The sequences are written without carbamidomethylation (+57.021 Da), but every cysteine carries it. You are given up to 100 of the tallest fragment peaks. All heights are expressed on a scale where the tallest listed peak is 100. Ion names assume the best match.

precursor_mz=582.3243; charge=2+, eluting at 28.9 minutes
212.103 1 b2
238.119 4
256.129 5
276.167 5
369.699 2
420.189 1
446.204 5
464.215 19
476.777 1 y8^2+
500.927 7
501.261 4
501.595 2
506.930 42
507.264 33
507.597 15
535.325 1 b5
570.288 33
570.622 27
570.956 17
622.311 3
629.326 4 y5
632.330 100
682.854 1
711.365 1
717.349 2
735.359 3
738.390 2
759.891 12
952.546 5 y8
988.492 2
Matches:
1. PNPLLPEEVR [very low, 30%]
Measured neutral mass: 1162.634 Da

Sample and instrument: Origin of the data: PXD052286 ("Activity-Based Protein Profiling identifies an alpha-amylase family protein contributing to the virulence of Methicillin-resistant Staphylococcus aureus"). Sampled organism(s): Staphylococcus aureus. Live cells labelled with biotinylated probes (2 µM) or DMSO, lysed in RIPA, streptavidin enrichment, on-bead trypsin digestion, C18 cleanup; nanoLC C18 60 min gradient, Orbitrap Exploris 480 DDA Top20; Proteome Discoverer 2.5. Sample details: strain: USA300 JE2; material: cells; medium: tryptic soy agar with 100 mM MgCl2; time: 24 h growth; extract: streptavidin enrichment of probe-labelled proteins. Digestion protease: trypsin. Fragmentation mode: CID.